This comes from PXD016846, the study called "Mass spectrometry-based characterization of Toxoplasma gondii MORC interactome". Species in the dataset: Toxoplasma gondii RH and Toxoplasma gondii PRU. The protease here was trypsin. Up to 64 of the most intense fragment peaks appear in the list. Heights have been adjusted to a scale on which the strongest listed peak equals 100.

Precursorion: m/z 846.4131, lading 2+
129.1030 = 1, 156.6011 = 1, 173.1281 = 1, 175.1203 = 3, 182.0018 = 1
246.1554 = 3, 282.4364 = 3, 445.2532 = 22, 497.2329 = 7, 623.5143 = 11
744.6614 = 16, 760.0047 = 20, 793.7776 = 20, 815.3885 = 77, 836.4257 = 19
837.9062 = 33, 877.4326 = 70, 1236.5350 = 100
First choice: VSIRDEDTTTEAQAR
ID confidence: 90%
Elemental formula: C67H114N22O29 | Calculated mass: 1690.8122 Da | Precursor error: -0.3 ppm | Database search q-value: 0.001 | Order taken from the database: V1-R4, D5-D7, T8-E11, A12-Q13
Assigned peaks: y1 (175.1203) | y2 (246.1554) | y4 (445.2532) | y8 (877.4326) | y11 (1236.5350) | b7 (815.3885) | p-NH3²⁺ (837.9062)